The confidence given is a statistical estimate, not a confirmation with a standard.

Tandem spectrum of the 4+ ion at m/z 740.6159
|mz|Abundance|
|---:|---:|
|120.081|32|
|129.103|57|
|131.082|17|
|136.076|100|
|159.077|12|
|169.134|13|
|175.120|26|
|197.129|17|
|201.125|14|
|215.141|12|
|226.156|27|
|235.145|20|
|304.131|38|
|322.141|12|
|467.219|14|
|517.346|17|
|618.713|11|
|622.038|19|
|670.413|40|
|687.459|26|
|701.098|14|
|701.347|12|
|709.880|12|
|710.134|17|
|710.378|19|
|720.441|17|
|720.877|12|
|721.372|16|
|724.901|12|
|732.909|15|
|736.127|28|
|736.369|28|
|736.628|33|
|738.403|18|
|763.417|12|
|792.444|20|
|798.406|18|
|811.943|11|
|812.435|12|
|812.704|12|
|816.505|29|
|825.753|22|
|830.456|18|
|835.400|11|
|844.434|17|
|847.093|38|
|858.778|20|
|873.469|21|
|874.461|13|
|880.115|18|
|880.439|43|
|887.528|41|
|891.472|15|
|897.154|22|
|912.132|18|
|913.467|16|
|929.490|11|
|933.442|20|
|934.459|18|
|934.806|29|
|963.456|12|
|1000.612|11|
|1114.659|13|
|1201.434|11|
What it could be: {"GTYVM(+15.99)M(+15.99)FDHYEDVPKNIAEGIITKR": "probable"}
Modifications: oxidation on M5 and oxidation on M6 | Chemical formula: C131H203N33O41S2 | Precursor mass error: +3.0 ppm | Matched intensity: 40% | Cleavages seen: 11 of 24 | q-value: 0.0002 | Source protein: Elongation factor G (fusA, A0A8S0W1Y7) | Protein positions: 665-689 | Organism: Acididesulfobacillus acetoxydans | Precursor neutral mass: 2958.434 Da | Stretches of unproven order: G1-T2, M5-V13, P14-K15, G20-I21, I22-K24
Peak identities: immonium F 120.081 | a2 131.082 | immonium Y 136.076 | b2 159.077 | y1 175.120 | b3-H2O 304.131 | b3 322.141 | y4 517.346 | y12++ 670.413 | y6 687.459 | y23++++ 701.098 | y23++++ M+1 701.347 | prec-NH3++++ 736.369 | y7 816.505 | y21+++ 847.093 | y22+++ 880.115 | y8 887.528 | y23+++ 934.459 | y9 1000.612 | y10 1114.659

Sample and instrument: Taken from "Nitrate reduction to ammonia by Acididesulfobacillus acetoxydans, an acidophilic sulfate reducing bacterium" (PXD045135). Species of origin: Acididesulfobacillus acetoxydans. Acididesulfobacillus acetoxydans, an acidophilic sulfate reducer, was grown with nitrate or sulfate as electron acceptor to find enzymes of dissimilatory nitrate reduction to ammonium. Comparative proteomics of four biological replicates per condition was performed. Experimental condition: strain: DSM 29876; material: cells; medium: anoxic basal medium with glycerol and yeast extract; time: mid-exponential phase; treatment: sulfate as electron acceptor (20 mM sulfate). Cleaved with trypsin. Instrument: Orbitrap Exploris 480 (fragmentation by HCD).